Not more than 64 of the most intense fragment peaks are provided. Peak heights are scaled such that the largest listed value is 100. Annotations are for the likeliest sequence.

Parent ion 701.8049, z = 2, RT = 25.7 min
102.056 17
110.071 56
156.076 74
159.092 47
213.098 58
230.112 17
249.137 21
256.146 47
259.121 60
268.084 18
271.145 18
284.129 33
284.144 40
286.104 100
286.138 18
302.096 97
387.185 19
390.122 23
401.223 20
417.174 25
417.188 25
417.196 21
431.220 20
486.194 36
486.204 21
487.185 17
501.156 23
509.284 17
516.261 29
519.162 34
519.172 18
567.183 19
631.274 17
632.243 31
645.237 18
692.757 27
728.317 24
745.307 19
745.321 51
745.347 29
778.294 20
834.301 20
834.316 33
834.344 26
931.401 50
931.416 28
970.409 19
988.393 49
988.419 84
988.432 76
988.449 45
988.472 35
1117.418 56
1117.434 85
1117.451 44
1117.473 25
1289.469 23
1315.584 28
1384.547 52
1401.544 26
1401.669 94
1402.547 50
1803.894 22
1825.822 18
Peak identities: 213.098: y2+ +HG; 417.188: y4+ +GF; 516.261: y5+ +V; 631.274: y6+ +D; 745.321: y7+ +N; 931.401: y8+ +W; 988.432: y9+ +G; 302.096: b3+ +ADD; 970.409: y9-H2O+; 486.204: y9-NH3++; 286.138: DLG internal; 110.071: immonium H; 159.092: immonium W
Interpretation: ADDLGWNDVGFHG
How sure: very strong, 99%
Chemical formula: C62H83N17O21; Matched intensity: 24%; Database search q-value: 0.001; Protein: Arylsulfatase B (ARSB, P15848); Location: 52-64; Precursor neutral mass: 1401.595 Da

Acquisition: This one is from Homo sapiens. Conditions of this sample: run type: fraction series; strain: IHW09084; material: HLA-homozygous B lymphoblastoid cells; medium: RPMI with 15% fetal bovine serum and sodium pyruvate; extract: HLA-DQ-bound peptides (SPVL3 antibody affinity eluate); fraction: RP-HPLC fraction 22. The peptides under study were measured in the absence of a protease digestion step. MS used: TripleTOF 5600.